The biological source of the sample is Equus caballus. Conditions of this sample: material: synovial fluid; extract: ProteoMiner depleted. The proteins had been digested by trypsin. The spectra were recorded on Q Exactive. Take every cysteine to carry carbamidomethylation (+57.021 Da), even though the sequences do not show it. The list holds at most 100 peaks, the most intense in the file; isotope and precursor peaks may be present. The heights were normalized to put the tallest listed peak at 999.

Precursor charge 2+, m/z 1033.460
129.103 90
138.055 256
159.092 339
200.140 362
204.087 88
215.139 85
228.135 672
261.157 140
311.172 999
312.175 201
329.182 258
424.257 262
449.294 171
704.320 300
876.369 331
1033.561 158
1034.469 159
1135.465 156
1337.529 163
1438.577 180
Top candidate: NLTLWTSDMQGDGEEQNK
Confidence: probable, 90%
PTMs: none | Formula: C85H132N24O34S | Calculated monoisotopic mass: 2064.9058 Da | Intensity explained: 85% | Cleavages seen: 8 of 17 | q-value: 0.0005 | Residues the ladder does not order: N1-L2, L4-W5, S7-D8, M9-Q10, G11-D12, G13-Q16, N17-K18
Peak assignments:
ion	m/z
y1-H2O	129.103
Imm-W	159.092
a2	200.140
int LT	215.139
b2	228.135
y2	261.157
b3-H2O	311.172
b3-H2O isotope	312.175
b3	329.182
b4-H2O	424.257
y6	704.320
y8	876.369
y10	1135.465
y12	1337.529
y13	1438.577